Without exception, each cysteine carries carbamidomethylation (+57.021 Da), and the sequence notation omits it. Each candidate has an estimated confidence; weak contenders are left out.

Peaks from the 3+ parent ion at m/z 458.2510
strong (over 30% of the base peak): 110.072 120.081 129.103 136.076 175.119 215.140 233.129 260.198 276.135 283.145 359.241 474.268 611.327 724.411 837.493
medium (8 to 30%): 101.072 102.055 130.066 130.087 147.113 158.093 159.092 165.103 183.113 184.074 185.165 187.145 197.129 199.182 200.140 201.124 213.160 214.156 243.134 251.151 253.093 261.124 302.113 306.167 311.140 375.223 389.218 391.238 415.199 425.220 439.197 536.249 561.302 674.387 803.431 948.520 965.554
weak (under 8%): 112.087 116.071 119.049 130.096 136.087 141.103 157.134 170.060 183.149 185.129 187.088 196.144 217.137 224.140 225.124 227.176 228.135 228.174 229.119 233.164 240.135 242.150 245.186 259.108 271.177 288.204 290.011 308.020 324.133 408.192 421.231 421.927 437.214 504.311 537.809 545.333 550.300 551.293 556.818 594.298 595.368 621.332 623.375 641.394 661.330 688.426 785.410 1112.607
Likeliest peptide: PYFQLLHDALR
Estimated probability: 99%
Calculated mass: 1371.7299 Da
Error: +0.9 ppm
Explained intensity: 65%
Cleavages seen: 9 of 10
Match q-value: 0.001
Protein: Spermidine synthase (spe-3, Q9Y8H7)
Species: Neurospora crassa
Observed mass: 1371.731 Da
Stretches of unproven order: P1-Y2
Annotated peaks:
imm(Q)	101.072
imm(H)	110.072
imm(R-NH3)	112.087
imm(F)	120.081
imm(Y)	136.076
int. AL-CO	157.134
y1-NH3	158.093
y1	175.119
int. AL	185.129
int. LL-CO	199.182
int. QL-CO	214.156
int. LL	227.176
a2	233.129
int. QL	242.150
int. LH	251.151
int. HD	253.093
b2	261.124
y2-NH3	271.177
int. FQ	276.135
int. YF-CO	283.145
y2	288.204
y5²⁺	306.167
int. YF	311.140
int. HDA	324.133
y3	359.241
int. FQL	389.218
b3	408.192
int. LHDA	437.214
int. YFQ	439.197
y4	474.268
b4	536.249
y9²⁺	556.818
y5-NH3	594.298
y5	611.327
y6	724.411
y7	837.493
y8-NH3	948.520
y8	965.554

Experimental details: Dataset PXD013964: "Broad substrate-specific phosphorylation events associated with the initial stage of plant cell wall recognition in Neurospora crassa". The analysed material came from Neurospora crassa. Digested with trypsin. The instrument in this experiment was Q Exactive.